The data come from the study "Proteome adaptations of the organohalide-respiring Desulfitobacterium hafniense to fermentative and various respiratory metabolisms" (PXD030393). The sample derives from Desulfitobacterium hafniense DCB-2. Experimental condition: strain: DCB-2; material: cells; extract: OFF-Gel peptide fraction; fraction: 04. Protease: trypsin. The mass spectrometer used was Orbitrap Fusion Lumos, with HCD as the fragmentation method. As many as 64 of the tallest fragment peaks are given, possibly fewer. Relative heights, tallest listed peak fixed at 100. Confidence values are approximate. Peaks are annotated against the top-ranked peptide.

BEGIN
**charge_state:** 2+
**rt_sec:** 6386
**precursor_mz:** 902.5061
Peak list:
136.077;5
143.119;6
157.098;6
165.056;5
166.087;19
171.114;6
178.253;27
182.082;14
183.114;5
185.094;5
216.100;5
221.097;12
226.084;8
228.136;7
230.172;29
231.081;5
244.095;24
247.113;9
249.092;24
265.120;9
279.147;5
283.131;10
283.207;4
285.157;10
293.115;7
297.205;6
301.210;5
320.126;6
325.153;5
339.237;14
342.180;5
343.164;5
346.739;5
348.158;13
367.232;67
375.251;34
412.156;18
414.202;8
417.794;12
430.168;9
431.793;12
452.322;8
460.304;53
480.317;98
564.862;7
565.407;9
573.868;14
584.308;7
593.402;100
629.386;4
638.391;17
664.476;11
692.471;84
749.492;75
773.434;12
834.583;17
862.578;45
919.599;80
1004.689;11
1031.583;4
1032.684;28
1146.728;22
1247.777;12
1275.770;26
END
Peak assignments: 182.082 y1 | 283.131 y2 | 430.168 y3 | 367.232 b1 | 480.317 b2 | 593.402 b3 | 692.471 b4 | 749.492 b5 | 862.578 b6 | 919.599 b7 | 460.304 b7^2+ | 1032.684 b8 | 1146.728 b9 | 573.868 b9^2+ | 1275.770 b10 | 638.391 b10^2+ | 265.120 y2-H2O | 412.156 y3-H2O | 564.862 b9-H2O^2+ | 629.386 b10-H2O^2+ | 339.237 a1 | 452.322 a2 | 565.407 a3 | 664.476 a4 | 834.583 a6 | 1004.689 a8 | 1247.777 a10 | 143.119 internal GL-CO | 157.098 internal VG | 171.114 internal GL | 216.100 internal NE-CO | 221.097 internal M(ox)T-CO | 226.084 internal NE-H2O | 228.136 internal LN | 231.081 internal M(ox)T-H2O | 244.095 internal NE | 247.113 internal VM(ox) | 249.092 internal M(ox)T | 285.157 internal GLN | 325.153 internal NEV-H2O | 343.164 internal NEV | 414.202 internal GLNE | 136.077 imm. Y | 230.172 tag ion
Best hit: (tmt)-HLLVGLGLNEVM(ox)TY
Match confidence: 99%
Next best: none in contention
PTMs: a TMT 6/10/11-plex tag on the N-terminus and oxidation on M12 | Chemical formula: C79[13C]4H135N18[15N]O23S | Precursor mass error: +9.6 ppm | Share of listed intensity explained: 84% | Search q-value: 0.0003 | Source protein: Phenylalanine--tRNA ligase beta subunit (pheT, B8G0L9) | Organism: Desulfitobacterium hafniense | Peptide ends: one end was not made by the enzyme | Residues the ladder does not order: none